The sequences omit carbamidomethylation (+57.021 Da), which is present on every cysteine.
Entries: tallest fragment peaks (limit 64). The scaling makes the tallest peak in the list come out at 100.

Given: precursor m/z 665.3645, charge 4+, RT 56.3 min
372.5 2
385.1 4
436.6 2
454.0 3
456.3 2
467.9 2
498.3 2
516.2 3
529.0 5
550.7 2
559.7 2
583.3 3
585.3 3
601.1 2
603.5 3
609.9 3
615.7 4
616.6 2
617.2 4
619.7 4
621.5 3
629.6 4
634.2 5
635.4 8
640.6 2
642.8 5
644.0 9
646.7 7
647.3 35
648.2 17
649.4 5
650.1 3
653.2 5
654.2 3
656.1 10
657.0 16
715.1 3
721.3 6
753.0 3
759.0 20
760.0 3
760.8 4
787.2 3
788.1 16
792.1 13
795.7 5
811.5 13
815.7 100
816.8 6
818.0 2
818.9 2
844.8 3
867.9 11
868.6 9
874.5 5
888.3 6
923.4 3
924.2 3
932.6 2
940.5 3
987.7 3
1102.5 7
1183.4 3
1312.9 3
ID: TLAVLDISASLFDPEGLNKEELKR
Probability: 90%
Close rivals: nothing close
Modified residues: none
Precursor error: +0.5 ppm
Explained intensity: 38%
Bonds covered: 6 of 23
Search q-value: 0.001
Protein: NAD-specific glutamate dehydrogenase (Tb09.160.4310, Q38EX6)
Residues: 663-686
Protein's organism: Trypanosoma brucei
Order not shown by the fragments: T1-A3, D6-S8, A9-L11, F12-D13, P14-R24
Labelled peaks: y11^2+ 657.0, y13^2+ 788.1, y16^2+ 923.4, y20^3+ 759.0, y21^3+ 792.1, b4 385.1, b5 498.3, b16^2+ or y22^3+ 815.7

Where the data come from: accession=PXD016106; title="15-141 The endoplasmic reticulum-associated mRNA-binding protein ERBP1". In terms of species, the sample is from Trypanosoma brucei. Conditions of this sample: material: bloodstream-form cells, affinity-purified protein complexes; extract: tandem affinity purification eluate. Proteins were subjected to digestion with trypsin. Instrument: LTQ Orbitrap, CID. Fragments were measured at unit resolution, so match them within 0.5 m/z.